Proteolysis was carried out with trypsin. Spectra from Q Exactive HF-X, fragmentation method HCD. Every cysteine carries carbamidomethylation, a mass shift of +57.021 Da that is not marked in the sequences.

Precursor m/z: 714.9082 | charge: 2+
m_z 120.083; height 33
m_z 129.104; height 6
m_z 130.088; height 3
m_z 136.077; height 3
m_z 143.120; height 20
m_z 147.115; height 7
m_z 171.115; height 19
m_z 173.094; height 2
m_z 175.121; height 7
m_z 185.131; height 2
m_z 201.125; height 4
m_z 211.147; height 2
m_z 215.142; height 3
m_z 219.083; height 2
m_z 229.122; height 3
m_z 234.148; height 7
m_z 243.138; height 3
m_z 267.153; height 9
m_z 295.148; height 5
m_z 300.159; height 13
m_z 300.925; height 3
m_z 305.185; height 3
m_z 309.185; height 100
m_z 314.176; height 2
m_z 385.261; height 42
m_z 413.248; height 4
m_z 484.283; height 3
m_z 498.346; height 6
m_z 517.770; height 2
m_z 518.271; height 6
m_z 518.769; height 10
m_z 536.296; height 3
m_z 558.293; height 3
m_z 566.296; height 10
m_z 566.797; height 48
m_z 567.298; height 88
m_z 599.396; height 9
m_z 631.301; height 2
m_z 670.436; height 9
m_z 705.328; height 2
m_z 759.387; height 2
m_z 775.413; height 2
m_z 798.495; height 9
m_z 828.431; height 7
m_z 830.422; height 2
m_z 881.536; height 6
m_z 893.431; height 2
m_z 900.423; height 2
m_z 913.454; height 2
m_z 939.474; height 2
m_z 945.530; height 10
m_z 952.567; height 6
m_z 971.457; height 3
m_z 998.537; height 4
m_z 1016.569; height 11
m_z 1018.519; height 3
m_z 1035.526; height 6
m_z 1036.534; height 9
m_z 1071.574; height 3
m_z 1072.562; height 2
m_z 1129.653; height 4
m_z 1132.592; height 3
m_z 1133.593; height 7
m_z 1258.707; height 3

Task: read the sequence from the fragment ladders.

Since the precursor at m/z 714.9082 has charge 2+, its neutral mass is 1427.802 Da.

Here is the y series, read from the C-terminus and starting from water plus a proton (19.018):
y1 175.121: +156.103 = R
y3 385.261: +210.140 = possibly L/I + P (order not shown)
y4 498.346: +113.085 = L/I
y5 599.396: +101.050 = T
y6 670.436: +71.040 = A
y7 798.495: +128.059 = Q
y8 945.530: +147.035 = M(+15.99)
y9 1016.569: +71.039 = A
y10 1129.653: +113.084 = L/I
y11 1258.707: +129.054 = E
Taking the last y ion from MH+ leaves 170.10 = possibly A + V, or G + L/I (order not shown)

b series, N-terminal end first, starting from the mass of a proton (1.007):
b2 171.115: +170.108 = possibly A + V, or G + L/I (order not shown)
b3 300.159: +129.044 = E
b4 413.248: +113.089 = L/I
b5 484.283: +71.035 = A
b7 759.387: +275.104 = possibly M(+15.99) + Q (order not shown)
b8 830.422: +71.035 = A

From these steps alone: (170.108 Da)ELAM[Oxidation]QATL(210.140 Da)R. I and L are not distinguished.

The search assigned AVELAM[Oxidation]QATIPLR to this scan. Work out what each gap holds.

170.108: AV, 170.106 by calculation
210.140: PL, 210.137 by calculation
Whole peptide: calculated 1427.781 Da, measured 1427.802.

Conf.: 99%
Fragment ions: 175.121: y1 | 385.261: y3 | 498.346: y4 | 599.396: y5 | 670.436: y6 | 798.495: y7 | 945.530: y8 | 1016.569: y9 | 1129.653: y10 | 1258.707: y11 | 171.115: b2 | 300.159: b3 | 413.248: b4 | 484.283: b5 | 759.387: b7 | 830.422: b8 | 881.536: y8-CH4SO | 952.567: y9-CH4SO | 913.454: b9-H2O | 143.120: a2 | 314.176: ELA internal